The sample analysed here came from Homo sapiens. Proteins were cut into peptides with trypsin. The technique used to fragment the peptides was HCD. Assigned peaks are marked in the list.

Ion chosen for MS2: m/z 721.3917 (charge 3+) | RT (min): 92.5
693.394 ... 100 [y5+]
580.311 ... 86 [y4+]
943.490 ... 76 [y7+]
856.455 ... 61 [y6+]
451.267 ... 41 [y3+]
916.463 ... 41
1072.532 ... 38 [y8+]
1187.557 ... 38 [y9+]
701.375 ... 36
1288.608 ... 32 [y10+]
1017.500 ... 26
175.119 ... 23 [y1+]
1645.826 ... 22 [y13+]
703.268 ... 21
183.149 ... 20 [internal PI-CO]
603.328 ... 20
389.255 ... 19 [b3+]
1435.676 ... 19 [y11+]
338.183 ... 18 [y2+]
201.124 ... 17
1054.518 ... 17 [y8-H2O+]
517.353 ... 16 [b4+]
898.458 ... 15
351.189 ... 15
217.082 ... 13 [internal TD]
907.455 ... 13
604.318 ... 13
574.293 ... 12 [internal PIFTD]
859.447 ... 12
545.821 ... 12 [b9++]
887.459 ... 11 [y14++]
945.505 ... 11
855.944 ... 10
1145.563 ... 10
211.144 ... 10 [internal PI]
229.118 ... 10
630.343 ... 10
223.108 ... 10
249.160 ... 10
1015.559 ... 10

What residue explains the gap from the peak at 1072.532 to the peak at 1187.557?
Gap of 115.025 observed, consistent with residue mass 115.027 for aspartate (D).

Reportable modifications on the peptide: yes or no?
No, nothing to report.

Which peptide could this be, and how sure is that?
KFIKPIFTDESYLELYR, probability 0.99

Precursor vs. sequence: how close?
Calculated m/z 721.3893 implies an error of +3.4 ppm.